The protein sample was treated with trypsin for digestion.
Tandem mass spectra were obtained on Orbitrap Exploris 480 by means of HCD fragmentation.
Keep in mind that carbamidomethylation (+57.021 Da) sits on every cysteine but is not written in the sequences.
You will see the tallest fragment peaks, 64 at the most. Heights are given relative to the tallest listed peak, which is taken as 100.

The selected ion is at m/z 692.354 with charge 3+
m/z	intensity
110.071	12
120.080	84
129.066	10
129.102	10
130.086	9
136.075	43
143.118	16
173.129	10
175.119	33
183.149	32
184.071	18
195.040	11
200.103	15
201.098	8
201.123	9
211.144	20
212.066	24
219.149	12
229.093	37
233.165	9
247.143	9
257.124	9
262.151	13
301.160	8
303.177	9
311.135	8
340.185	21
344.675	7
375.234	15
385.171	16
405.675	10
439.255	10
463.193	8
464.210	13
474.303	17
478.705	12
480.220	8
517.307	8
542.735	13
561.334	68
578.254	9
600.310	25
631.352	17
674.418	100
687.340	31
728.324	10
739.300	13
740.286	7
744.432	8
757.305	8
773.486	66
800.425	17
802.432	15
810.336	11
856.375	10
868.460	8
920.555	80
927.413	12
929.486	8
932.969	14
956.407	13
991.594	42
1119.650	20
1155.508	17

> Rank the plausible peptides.
NNPTADGSAQQAFVISVISR (high, 99%)

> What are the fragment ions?
120.080 -> imm. F, 173.129 -> internal IS-28, 175.119 -> y1, 200.103 -> internal AQ, 201.098 -> a2, 201.123 -> internal IS, 212.066 -> b2-17, 219.149 -> internal FV-28, 229.093 -> b2, 247.143 -> internal FV, 257.124 -> internal QQ, 262.151 -> y2, 375.234 -> y3, 385.171 -> internal PTAD, 474.303 -> y4, 480.220 -> b5-18, 561.334 -> y5, 674.418 -> y6, 739.300 -> b8-18, 740.286 -> b8-17, 757.305 -> b8, 773.486 -> y7, 810.336 -> b9-18, 920.555 -> y8, 956.407 -> b10, 991.594 -> y9, 1119.650 -> y10, 1155.508 -> b12